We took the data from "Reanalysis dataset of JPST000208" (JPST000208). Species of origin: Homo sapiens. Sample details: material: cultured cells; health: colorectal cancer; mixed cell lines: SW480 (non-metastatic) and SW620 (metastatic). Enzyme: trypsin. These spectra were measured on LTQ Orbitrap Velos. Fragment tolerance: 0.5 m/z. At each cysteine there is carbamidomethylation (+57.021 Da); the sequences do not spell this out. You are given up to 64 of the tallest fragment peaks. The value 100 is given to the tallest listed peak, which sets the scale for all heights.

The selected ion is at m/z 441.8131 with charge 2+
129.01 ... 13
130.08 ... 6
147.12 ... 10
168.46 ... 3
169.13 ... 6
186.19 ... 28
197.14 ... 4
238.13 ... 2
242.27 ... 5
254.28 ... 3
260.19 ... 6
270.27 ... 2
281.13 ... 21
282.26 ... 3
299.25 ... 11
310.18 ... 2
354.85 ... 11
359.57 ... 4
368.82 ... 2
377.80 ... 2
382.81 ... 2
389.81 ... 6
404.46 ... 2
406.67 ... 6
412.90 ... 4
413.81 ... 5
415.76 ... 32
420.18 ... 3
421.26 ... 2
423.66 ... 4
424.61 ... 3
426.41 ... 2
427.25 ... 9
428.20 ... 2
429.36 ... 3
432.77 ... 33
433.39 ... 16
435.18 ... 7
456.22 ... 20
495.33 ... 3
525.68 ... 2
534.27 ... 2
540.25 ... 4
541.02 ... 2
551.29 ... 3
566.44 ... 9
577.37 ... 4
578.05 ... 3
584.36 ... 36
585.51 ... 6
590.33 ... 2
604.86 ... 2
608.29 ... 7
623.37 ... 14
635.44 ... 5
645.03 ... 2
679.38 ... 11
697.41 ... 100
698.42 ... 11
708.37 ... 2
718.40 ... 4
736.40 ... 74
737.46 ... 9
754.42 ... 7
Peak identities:
y1 147.12
y2 260.19
y4 456.22
y5 584.36
y6 697.41
b2 186.19
b3 299.25
b4 427.25
b6 623.37
b7 736.40
y1-18 129.01
b2-17 169.13
b3-18 281.13
b7-18 718.40
prec-18^2 432.77
b4 13C 428.20
y5 13C 585.51
y6 13C 698.42
b7 13C 737.46
Suggested sequence: GKLKPVIK [almost certain, 99%]
Modifications: none
Molecular formula: C42H79N11O9
Calculated mass: 881.6062 Da
Precursor mass error: +6.1 ppm
Cleavages seen: 5 of 7
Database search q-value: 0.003
Protein's organism: Homo sapiens
Measured neutral mass: 881.612 Da
Stretches of unproven order: G1-K2, P5-V6